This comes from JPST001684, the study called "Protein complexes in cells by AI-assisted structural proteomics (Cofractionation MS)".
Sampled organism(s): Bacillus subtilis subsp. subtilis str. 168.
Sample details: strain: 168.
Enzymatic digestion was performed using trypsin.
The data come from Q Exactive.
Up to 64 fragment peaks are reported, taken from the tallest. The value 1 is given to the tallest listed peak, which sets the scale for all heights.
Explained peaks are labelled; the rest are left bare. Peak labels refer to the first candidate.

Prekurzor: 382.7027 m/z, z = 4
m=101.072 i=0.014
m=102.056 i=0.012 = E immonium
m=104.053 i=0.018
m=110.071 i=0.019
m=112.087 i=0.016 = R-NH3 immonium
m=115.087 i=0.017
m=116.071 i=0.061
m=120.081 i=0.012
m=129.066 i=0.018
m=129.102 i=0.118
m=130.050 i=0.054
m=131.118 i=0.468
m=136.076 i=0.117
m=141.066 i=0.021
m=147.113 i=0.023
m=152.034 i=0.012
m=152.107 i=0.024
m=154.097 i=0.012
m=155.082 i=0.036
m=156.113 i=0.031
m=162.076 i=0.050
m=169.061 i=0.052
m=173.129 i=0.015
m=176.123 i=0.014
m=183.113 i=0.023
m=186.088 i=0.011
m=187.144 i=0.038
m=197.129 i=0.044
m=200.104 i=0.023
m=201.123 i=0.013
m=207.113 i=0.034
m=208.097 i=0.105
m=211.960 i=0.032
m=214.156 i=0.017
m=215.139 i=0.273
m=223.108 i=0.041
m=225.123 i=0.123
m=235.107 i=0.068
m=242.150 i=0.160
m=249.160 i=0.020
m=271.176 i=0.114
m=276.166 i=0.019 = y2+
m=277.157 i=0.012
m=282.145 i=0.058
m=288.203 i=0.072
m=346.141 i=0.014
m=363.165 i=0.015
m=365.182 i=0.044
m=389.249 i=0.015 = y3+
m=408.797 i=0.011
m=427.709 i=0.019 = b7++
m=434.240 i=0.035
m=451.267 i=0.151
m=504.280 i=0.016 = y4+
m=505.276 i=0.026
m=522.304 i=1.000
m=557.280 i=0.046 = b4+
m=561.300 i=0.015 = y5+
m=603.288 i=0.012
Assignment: RREDAPEIGDITR
Reliability: high
Not ruled out: -
Modified residues: none
Molecular formula: C62H106N22O23
Explained intensity: 4%
Backbone bonds with an ion: 6 of 12
From protein: Uncharacterized oxidoreductase YurR (yurR, O32159)
Residues: 111-123
Protein's organism: Bacillus subtilis
Observed mass: 1526.782 Da
Residues the ladder does not order: R1-D4, A5-E7, T12-R13